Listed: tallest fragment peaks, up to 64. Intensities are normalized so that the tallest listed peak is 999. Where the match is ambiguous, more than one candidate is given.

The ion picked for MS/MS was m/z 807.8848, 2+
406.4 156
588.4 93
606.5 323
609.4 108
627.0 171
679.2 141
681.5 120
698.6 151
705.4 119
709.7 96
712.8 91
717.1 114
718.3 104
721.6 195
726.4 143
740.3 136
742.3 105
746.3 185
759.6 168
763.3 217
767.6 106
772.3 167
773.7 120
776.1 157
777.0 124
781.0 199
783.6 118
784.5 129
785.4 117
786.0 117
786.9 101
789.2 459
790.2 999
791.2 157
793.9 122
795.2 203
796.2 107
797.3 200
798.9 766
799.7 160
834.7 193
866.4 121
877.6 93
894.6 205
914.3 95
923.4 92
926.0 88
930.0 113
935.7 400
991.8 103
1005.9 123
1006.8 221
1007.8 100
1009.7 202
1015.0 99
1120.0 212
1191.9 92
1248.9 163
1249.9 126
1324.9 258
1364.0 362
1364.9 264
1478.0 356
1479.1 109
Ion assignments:
406.4  y_4
606.5  y_6 +SL
721.6  y_7 +D
834.7  y_8 +L
935.7  y_9 +T
1006.8  y_10 +A
1120.0  y_11 +L
1248.9  y_12 +E
1364.0  y_13 +D
1478.0  y_14 +N
609.4  b_5
894.6  b_8 +ATL
1009.7  b_9 +D
1324.9  b_12 +SLD
877.6  b_8-NH3
991.8  b_9-H2O
1191.9  b_11-H2O
798.9  parent-H2O²⁺
1007.8  y_10 M+1
1249.9  y_12 M+1
1364.9  y_13 M+1
1479.1  y_14 M+1
What it could be: {"HNDELATLDSLDSGK": "99%"}
Calculated monoisotopic mass: 1613.7533 Da; Error: +1.1 ppm; Matched intensity: 43%; Residues whose order the peaks leave open: S10-L11, S13-K15

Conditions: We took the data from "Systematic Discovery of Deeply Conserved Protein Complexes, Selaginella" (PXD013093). Species of origin: Selaginella moellendorffii. Conditions of this sample: run type: fraction series; material: green tissue; extract: native protein extract, size exclusion chromatography; fraction: SEC fraction 03. For digestion, trypsin was used. MS used: Orbitrap Fusion Lumos. The fragment scans are low resolution (about ±0.5 m/z).